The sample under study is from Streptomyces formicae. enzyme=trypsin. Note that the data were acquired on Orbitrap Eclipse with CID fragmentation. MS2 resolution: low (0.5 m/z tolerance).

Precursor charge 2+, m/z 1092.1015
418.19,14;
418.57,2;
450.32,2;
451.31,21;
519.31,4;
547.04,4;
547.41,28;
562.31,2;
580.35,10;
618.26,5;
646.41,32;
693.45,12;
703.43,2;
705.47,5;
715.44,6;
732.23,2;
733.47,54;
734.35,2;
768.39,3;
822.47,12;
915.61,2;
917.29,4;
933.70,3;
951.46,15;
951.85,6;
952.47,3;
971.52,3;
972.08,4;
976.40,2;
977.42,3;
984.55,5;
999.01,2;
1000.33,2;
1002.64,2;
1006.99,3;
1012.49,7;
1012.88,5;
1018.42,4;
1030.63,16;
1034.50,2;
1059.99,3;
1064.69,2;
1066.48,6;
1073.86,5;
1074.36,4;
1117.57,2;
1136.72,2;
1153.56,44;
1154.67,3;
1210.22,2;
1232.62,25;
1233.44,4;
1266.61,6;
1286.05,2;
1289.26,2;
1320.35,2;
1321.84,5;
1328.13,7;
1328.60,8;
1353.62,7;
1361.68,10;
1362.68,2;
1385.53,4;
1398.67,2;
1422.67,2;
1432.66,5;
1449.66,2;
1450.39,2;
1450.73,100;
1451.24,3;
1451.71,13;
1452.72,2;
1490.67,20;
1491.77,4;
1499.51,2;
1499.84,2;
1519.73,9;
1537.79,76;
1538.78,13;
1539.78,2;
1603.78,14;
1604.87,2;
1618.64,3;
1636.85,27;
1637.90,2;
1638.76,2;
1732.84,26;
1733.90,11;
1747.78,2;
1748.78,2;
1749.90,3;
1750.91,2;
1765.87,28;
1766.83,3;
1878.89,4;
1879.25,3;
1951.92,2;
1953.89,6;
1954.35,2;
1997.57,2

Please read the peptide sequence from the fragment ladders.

The uncharged mass of the precursor at m/z 1092.1015 (2+) is 2182.188 Da.

Beginning at water plus a proton (19.018), read the y ions from the C-terminus:
y1 451.31: +432.29 = K(+304.21)
y2 580.35: +129.04 = E
y3 693.45: +113.10 = L/I
y4 822.47: +129.02 = E
y5 951.46: +128.99 = E
y6 1066.48: +115.02 = D
y7 1153.56: +87.08 = S
y8 1266.61: +113.05 = L/I
y9 1353.62: +87.01 = S
y10 1450.73: +97.11 = P
y11 1537.79: +87.06 = S
y12 1636.85: +99.06 = V
y13 1765.87: +129.02 = E
MH+ minus the last y ion: 417.33 = L/I with the terminal +304.21

Stepping through the b ions from the N-terminus, beginning from a proton (1.007):
b1 418.19: +417.18 = L/I with the terminal +304.21
b2 547.41: +129.22 = E
b3 646.41: +99.00 = V
b4 733.47: +87.06 = S
b? 1030.63: +297.16 = a mass that would fit C(+57.02) + H
b? 1117.57: +86.94 = S
b? 1232.62: +115.05 = D
b? 1361.68: +129.06 = E
b? 1490.67: +128.99 = E
b? 1603.78: +113.11 = L/I
b? 1732.84: +129.06 = E
From the final b ion to the full peptide (MH+, water subtracted): 432.35 = K(+304.21)

Match: [TMTpro]-LEVSPSISDEELEK[TMTpro], calculated mass 2182.187 Da. Note that the steps do not separate L from I.

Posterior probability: 99%
Marked peaks:
ion	m/z
b1	418.19
y1	451.31
a2	519.31
b2	547.41
y2-H2O	562.31
y2	580.35
b3	646.41
y3	693.45
a4	705.47
b4-H2O	715.44
b4	733.47
b4 iso1	734.35
y4	822.47
y5	951.46
b7-H2O	1012.49
b7	1030.63
y6	1066.48
b8	1117.57
y7	1153.56
y7 iso1	1154.67
b9	1232.62
b9 iso1	1233.44
y8	1266.61
y9	1353.62
b10	1361.68
b10 iso1	1362.68
y10-H2O	1432.66
y10	1450.73
b11	1490.67
b11 iso1	1491.77
y11-H2O	1519.73
y11	1537.79
y11 iso1	1538.78
b12	1603.78
b12 iso1	1604.87
y12	1636.85
y12 iso1	1637.90
b13	1732.84
b13 iso1	1733.90
y13-H2O	1747.78
y13	1765.87
y13 iso1	1766.83